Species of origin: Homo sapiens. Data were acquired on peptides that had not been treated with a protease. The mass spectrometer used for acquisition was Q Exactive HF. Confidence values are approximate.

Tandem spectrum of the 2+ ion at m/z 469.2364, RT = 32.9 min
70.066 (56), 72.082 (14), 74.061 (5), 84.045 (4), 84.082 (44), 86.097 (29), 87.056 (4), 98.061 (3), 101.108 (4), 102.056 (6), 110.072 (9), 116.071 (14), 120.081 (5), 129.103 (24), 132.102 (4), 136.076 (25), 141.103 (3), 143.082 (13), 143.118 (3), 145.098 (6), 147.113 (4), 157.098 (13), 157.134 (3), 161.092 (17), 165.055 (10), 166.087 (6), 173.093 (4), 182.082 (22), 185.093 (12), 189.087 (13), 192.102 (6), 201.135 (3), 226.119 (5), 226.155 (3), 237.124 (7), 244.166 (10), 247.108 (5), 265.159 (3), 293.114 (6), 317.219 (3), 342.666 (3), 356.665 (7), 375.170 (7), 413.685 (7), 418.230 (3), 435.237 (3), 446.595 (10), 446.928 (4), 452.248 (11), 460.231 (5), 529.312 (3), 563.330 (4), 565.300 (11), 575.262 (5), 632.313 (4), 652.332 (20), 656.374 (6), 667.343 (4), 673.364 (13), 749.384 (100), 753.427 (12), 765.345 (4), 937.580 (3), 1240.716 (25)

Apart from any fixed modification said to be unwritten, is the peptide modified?
No, none.

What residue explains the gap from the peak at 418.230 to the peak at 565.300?
The peaks are 147.070 apart, matching phenylalanine (F) with residue mass 147.068.

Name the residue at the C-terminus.
K, lysine.

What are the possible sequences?
1. STPSFSSPK	99%

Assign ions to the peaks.
147.113 -> y(1) +K, 244.166 -> y(2) +P, 418.230 -> y(4) +SS, 565.300 -> y(5) +F, 652.332 -> y(6) +S, 749.384 -> y(7) +P, 189.087 -> b(2) +ST, 129.103 -> y(1)-H2O, 226.155 -> y(2)-H2O, 161.092 -> a(2), 460.231 -> precursor-H2O^2, 70.066 -> P immonium, 74.061 -> T immonium, 84.082 -> K-NH3 immonium, 101.108 -> K immonium, 120.081 -> F immonium

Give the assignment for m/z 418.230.
m/z: 418.230 | Ion: y(4) | Description: the last 4 residues (SSPK), charge 1+

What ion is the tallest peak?
It is y(7) at m/z 749.384: the last 7 residues (PSFSSPK), charge 1+.

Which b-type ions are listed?
b2.